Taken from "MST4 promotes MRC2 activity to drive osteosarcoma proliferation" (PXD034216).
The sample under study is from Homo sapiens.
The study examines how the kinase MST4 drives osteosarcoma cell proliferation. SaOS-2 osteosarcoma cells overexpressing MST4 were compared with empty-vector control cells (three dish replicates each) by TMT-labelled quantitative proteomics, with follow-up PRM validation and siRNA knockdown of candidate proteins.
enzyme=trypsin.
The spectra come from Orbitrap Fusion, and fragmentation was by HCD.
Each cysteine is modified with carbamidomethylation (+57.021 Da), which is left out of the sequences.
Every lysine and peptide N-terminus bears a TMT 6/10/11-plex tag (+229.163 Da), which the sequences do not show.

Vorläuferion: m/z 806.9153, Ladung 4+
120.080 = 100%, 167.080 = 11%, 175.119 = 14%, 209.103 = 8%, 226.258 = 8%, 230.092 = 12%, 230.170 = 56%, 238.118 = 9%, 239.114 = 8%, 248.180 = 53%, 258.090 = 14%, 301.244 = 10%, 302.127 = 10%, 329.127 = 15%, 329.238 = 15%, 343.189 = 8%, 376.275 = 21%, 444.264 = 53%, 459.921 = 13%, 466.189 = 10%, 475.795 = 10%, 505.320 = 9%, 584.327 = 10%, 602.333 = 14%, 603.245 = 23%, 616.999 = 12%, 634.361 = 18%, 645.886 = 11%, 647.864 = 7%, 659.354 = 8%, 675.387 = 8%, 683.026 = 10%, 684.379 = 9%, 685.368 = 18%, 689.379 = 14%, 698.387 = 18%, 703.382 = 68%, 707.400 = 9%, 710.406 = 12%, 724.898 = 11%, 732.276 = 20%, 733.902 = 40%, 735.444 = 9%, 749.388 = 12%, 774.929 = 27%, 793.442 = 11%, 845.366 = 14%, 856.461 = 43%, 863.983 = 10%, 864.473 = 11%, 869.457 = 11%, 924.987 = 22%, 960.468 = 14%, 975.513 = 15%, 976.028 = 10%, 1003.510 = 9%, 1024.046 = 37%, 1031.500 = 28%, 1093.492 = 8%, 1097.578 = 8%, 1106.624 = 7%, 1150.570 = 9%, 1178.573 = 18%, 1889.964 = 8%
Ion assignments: [(376.275, "y1 +K"), (505.320, "y2 +E"), (634.361, "y3 +E"), (749.388, "y4 +D"), (645.886, "y7 2+ +ALK"), (710.406, "y8 2+ +E"), (774.929, "y9 2+ +E"), (856.461, "y10 2+ +Y"), (924.987, "y11 2+ +H"), (616.999, "y11 3+"), (975.513, "y12 2+ +T"), (1024.046, "y13 2+ +P"), (683.026, "y13 3+"), (1097.578, "y14 2+ +F"), (329.238, "b1 +V"), (444.264, "b2 +N(deam)"), (602.333, "b4 +GT"), (703.382, "b5 +T"), (960.468, "b7 +PC"), (1031.500, "b8 +A"), (1178.573, "b9 +F"), (584.327, "b4-H2O"), (685.368, "b5-H2O"), (301.244, "a1"), (675.387, "a5"), (1003.510, "a8"), (1150.570, "a9"), (239.114, "TH internal"), (258.090, "PC internal"), (329.127, "PCA internal"), (120.080, "Imm-F"), (230.170, "cleaved tag")]
Best match: VN(deam)GTTPCAFPTHYEEALKDEEK
Confidence in the match: confident
Chemical formula: C134[13C]12H225N30[15N]3O46S
Calculated monoisotopic mass: 3223.6316 Da
Precursor mass error: +0.2 ppm
Bonds covered: 17 of 21
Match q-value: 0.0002
Source protein: Melanoma-associated antigen B2 (MAGEB2, O15479)
Residues: 295-316
Taxon: Homo sapiens
Measured neutral mass: 3223.632 Da